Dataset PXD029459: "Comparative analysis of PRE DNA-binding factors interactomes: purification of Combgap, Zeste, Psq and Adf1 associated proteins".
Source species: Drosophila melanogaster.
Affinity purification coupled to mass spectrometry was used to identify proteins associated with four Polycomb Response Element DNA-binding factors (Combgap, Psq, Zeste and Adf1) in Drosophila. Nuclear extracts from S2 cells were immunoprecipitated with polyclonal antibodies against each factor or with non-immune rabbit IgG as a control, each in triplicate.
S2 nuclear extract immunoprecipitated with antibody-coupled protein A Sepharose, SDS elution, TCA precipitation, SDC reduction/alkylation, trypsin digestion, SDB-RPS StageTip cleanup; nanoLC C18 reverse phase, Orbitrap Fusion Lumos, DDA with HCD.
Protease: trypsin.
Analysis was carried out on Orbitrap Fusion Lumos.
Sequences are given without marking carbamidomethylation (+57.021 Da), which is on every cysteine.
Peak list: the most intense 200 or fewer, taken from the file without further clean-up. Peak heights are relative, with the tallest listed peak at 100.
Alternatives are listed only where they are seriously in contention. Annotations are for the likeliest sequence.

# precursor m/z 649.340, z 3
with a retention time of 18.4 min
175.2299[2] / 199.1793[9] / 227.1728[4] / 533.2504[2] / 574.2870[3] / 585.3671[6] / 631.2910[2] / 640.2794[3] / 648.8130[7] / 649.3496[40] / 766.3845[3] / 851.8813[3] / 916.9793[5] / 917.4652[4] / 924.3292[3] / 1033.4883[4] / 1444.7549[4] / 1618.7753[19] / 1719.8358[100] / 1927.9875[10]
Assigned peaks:
  1719.8358 y15
  1618.7753 y14
  199.1793 a2
  916.9793 y16++
  227.1728 b2
  1033.4883 y9
  766.3845 y13++
  533.2504 y5
Call: IITSIEQKEENKGAEEK 90%
Mods: none
Formula: C82H140N22O32
Theoretical neutral mass: 1945.0004 Da
Matched intensity: 62%
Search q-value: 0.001
Observed mass: 1944.998 Da